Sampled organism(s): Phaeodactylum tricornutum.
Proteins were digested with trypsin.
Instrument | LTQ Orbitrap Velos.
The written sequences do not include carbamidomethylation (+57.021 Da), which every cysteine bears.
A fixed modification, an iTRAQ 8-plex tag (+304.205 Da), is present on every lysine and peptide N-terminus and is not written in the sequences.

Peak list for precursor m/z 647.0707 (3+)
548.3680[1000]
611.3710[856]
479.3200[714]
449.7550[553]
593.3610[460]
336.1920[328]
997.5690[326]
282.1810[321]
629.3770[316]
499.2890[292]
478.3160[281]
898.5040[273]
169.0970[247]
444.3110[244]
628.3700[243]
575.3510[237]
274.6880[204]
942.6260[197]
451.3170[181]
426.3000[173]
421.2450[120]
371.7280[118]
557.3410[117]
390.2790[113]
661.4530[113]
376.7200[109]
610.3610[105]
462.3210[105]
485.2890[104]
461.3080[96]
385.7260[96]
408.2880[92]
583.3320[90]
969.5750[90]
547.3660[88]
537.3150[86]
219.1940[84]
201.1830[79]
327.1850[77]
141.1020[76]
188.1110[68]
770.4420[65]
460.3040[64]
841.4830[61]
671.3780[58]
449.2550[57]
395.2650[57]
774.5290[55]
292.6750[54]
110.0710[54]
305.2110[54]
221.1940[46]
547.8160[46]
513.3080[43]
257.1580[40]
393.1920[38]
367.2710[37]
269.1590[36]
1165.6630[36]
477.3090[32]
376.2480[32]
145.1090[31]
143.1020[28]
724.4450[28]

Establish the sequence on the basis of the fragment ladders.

Precursor record: m/z 647.0707 | charge 3+ | neutral mass 1938.190 Da.

Start at 19.018 (water plus a proton) and follow the y series from the C-terminus:
y1 451.3170: +432.2992 = K(+304.21)
y2 548.3680: +97.0510 = P
y3 661.4530: +113.0850 = L/I
y4 774.5290: +113.0760 = L/I
y6 942.6260: +168.0970 = a gap that may be A + P (this step gives no order)
Going from the last y ion to the whole peptide (MH+): 996.57 = residues not identified by this step

b series, read from the N-terminus, starting from a proton (1.007):
b1 376.2480: +375.2407 = A with the terminal +304.21
b2 513.3080: +137.0600 = H
b4 671.3780: +158.0700 = a gap that may be A + S, or G + T (this step gives no order)
b5 770.4420: +99.0640 = V
b6 841.4830: +71.0410 = A
b7 898.5040: +57.0210 = G
b8 997.5690: +99.0650 = V
b10 1165.6630: +168.0940 = a gap that may be A + P (this step gives no order)

Result: AH(158.0700 Da)VAGV(168.0940 Da)LLPK, incomplete where a mass is shown. L is written for L/I.

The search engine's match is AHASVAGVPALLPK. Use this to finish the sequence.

AS weighs 158.069, for the gap of 158.0700.
PA weighs 168.090, for the gap of 168.0940.
Whole peptide: calculated 1938.188 Da, measured 1938.190.

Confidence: 99%
Peak assignments:
m/z 451.3170: y1
m/z 548.3680: y2
m/z 274.6880: y2(2+)
m/z 661.4530: y3
m/z 774.5290: y4
m/z 942.6260: y6
m/z 376.2480: b1
m/z 513.3080: b2
m/z 257.1580: b2(2+)
m/z 292.6750: b3(2+)
m/z 671.3780: b4
m/z 336.1920: b4(2+)
m/z 770.4420: b5
m/z 385.7260: b5(2+)
m/z 841.4830: b6
m/z 421.2450: b6(2+)
m/z 898.5040: b7
m/z 449.7550: b7(2+)
m/z 997.5690: b8
m/z 499.2890: b8(2+)
m/z 547.8160: b9(2+)
m/z 1165.6630: b10
m/z 583.3320: b10(2+)
m/z 327.1850: b4-18(2+)
m/z 376.7200: b5-18(2+)
m/z 969.5750: a8
m/z 141.1020: int(PA-28)
m/z 169.0970: int(PA)
m/z 282.1810: int(PAL)
m/z 395.2650: int(PALL)
m/z 110.0710: Imm-H
m/z 305.2110: intact tag